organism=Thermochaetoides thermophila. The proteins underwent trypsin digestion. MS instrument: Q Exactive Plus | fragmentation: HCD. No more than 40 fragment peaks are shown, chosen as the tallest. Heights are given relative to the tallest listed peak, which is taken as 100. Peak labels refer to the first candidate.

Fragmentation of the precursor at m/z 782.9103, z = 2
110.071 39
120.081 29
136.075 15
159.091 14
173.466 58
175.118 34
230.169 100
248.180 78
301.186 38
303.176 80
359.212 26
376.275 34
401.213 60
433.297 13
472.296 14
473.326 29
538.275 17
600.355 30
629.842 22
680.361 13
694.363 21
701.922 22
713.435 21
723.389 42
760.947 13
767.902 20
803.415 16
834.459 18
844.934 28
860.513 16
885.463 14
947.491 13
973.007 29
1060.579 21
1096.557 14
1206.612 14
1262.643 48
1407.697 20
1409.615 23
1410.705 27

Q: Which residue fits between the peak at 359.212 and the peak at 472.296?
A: Observed 113.084, residue mass 113.084, matched to leucine or isoleucine (L/I).

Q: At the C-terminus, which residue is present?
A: It is arginine (R).

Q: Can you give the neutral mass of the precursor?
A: Using (m/z − 1.00728) × 2, the mass is 1563.806 Da.

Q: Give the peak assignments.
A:
175.12: y1
303.18: y2
1206.61: y10
359.21: b1
472.30: b2
600.36: b3
713.44: b4
860.51: b5
1060.58: b7
1262.64: b9
120.08: F immonium
230.17: tag ion

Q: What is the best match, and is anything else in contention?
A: {"[TMT6plex]-ELQLFAESDQR": "99%"}

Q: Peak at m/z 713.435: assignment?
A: The peak at m/z 713.435 is b4: the first 4 residues (ELQL), charge 1+.

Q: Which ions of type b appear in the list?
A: b1, b2, b3, b4, b5, b7 and b9.

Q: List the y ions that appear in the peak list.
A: y1, y2 and y10.

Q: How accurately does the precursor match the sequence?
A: Since the calculated m/z is 782.9121, the error works out to -2.3 ppm.